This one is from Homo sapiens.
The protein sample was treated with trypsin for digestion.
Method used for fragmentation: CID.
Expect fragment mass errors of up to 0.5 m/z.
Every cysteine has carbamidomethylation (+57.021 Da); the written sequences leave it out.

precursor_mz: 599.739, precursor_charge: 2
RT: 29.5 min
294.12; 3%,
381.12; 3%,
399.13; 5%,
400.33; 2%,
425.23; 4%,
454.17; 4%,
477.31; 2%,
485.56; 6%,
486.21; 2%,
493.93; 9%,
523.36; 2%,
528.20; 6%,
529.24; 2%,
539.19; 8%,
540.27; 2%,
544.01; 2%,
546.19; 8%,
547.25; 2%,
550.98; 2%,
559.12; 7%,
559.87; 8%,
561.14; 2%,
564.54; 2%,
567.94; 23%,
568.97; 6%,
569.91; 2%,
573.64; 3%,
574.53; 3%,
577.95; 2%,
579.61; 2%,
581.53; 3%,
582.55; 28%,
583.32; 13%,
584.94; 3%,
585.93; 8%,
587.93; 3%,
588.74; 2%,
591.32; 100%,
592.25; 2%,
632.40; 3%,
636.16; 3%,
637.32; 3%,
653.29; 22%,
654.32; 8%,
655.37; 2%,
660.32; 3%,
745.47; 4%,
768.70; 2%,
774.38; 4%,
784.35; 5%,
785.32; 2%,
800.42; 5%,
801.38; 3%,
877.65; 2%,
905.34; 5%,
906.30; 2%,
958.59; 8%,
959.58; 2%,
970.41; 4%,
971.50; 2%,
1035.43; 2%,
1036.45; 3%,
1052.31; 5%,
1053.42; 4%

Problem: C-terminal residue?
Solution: K, lysine.

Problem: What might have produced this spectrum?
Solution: [Gln->pyro-Glu]-QTWM[Oxidation]NNMM[Oxidation]K
P(correct): 0.95

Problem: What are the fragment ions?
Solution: 653.29 (y5), 493.93 (y7 2+), 546.19 (b4), 539.19 (y4), 654.32 (y5 M+1), 528.20 (b4-H2O), 1052.31 (b8), 800.42 (y6), 905.34 (b7), 399.13 (b3), 425.23 (y3), 1053.42 (b8 M+1), 774.38 (b6), 801.38 (y6 M+1), 294.12 (y2), 381.12 (b3-H2O), 660.32 (b5), 906.30 (b7 M+1), 1035.43 (b8-NH3), 547.25 (b4 M+1), 540.27 (y4 M+1)